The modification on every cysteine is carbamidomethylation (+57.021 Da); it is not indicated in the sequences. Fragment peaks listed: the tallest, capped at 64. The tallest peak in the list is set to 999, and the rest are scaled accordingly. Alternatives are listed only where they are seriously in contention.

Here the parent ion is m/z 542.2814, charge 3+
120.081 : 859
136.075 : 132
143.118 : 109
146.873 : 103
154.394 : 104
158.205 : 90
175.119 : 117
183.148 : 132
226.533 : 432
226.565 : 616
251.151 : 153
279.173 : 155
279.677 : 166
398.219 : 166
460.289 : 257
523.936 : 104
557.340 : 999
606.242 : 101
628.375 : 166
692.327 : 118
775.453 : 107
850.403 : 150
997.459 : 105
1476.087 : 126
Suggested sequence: LHFFM[Oxidation]TGFAPLTAR (0.99)
Modified residues: oxidation on M5 | Mass error: -0.5 ppm | Observed mass: 1623.822 Da
Fragment assignments: y1 = 175.12; y4 = 460.29; y5 = 557.34; y5²⁺ = 279.17; y6 = 628.38; y7 = 775.45; b2 = 251.15; b3 = 398.22; b5 = 692.33; b7 = 850.40; b8 = 997.46; immonium F = 120.08

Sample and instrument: The specimen is from Fomitopsis pinicola. Digestion enzyme: trypsin. For these measurements the instrument was Orbitrap Exploris 480.